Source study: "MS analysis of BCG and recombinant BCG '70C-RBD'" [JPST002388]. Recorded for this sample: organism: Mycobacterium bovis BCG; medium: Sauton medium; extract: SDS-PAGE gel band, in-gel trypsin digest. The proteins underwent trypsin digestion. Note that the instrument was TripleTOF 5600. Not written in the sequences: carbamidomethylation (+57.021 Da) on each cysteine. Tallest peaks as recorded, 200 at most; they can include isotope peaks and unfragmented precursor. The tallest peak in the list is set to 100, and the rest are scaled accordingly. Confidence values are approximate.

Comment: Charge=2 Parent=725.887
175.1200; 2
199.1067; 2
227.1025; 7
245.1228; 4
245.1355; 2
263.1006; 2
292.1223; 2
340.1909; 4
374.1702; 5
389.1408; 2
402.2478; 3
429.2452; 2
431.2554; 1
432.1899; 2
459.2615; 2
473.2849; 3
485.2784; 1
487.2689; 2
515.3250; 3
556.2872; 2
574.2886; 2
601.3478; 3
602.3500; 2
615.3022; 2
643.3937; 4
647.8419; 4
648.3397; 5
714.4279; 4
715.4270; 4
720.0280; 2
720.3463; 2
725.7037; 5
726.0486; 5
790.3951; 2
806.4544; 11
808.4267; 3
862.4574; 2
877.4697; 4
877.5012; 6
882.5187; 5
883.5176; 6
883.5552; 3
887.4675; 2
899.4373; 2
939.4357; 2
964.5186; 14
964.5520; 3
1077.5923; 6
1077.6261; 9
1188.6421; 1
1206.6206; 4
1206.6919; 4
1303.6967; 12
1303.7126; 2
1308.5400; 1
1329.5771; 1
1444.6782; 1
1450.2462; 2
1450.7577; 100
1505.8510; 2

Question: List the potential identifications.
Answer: FPELSAYQIINR - secure

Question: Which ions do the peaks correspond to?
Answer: 175.1200 y(1) | 374.1702 b(3) | 402.2478 y(3) | 515.3250 y(4) | 556.2872 b(5)-H2O | 574.2886 b(5) | 643.3937 y(5) | 806.4544 y(6) | 877.5012 y(7) | 964.5186 y(8) | 1077.5923 y(9) | 1188.6421 y(10)-H2O | 1303.6967 y(11)

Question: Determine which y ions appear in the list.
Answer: y1, y3, y4, y5, y6, y7, y8, y9 and y11.